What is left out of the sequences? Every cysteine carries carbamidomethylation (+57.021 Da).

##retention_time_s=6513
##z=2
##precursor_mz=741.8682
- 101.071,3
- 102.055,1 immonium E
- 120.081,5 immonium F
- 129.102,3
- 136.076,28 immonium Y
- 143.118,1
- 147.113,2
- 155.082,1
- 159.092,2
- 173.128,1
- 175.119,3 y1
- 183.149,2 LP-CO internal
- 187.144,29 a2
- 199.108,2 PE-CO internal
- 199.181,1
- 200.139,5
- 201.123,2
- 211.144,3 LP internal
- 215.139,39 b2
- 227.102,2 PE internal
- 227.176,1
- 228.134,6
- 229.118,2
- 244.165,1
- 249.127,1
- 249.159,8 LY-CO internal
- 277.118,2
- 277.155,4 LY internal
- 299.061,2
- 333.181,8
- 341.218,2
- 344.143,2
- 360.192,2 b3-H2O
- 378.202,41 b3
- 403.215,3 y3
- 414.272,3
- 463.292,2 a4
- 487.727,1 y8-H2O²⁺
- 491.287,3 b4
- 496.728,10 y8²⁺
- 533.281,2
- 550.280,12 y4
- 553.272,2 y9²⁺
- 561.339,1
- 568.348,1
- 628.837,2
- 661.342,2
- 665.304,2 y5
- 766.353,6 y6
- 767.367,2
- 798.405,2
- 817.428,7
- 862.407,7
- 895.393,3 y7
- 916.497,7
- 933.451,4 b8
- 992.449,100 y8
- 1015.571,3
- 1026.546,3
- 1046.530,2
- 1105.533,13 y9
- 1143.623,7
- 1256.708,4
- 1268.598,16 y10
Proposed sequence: TLYLPETDFPMR
Confidence: 0.99
Next best: n/a
Molecular formula: C68H103N15O20S; Calculated monoisotopic mass: 1481.7225 Da; Precursor neutral mass: 1481.722 Da
Likely interfering peptide: NIIGAVVGVQPFGGR [z=2] - b2 228.134, b3 341.218, y5 533.281, b6 568.348, y6 661.342, y8 817.428, y9 916.497, y10 1015.571, y12 1143.623, y13 1256.708

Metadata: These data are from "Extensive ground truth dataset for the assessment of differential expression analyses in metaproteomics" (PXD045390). The digestion used trypsin. Data were collected with HCD fragmentation on Orbitrap Exploris 480.